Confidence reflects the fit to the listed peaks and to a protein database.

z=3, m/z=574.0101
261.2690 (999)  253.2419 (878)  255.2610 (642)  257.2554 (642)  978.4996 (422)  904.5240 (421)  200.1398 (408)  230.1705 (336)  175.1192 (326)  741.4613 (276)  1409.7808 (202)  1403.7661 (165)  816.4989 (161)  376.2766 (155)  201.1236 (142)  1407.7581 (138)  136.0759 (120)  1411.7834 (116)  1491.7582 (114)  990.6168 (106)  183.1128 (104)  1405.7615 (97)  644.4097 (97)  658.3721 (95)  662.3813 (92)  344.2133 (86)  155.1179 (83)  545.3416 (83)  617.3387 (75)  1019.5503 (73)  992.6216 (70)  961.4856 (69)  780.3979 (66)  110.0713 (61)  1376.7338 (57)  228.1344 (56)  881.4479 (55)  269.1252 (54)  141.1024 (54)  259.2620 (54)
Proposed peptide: (tmt)-NK(tmt)DYPVGTIVR
Confidence in the match: 0.99
Modified residues: a TMT 6/10/11-plex tag on the N-terminus and a TMT 6/10/11-plex tag on K2
Theoretical neutral mass: 1719.0085 Da
Precursor mass error: -0.0 ppm
Share of listed intensity explained: 25%
Source protein: Prostaglandin reductase 1 (MGAL_10B049295, A0A8B6GK88)
Order taken from the database: G7-V10
Fragment annotation: 136.08 is Imm-Y, 175.12 is y1, 230.17 is whole tag, 344.21 is b1, 545.34 is y5, 644.41 is y6, 658.37 is b8-H2O^2+, 741.46 is y7, 816.50 is b3, 904.52 is y8, 1019.55 is y9

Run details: Sample organism: Mytilus galloprovincialis. Conditions of this sample: run type: fraction series; material: gills; mixed conditions: control, solvent control (acetone) and TDCPP 10 µg/L at 7 and 28 days; extract: high pH reversed-phase peptide fraction; fraction: fraction 6. Protein cleavage by trypsin. Run on LTQ Orbitrap Elite.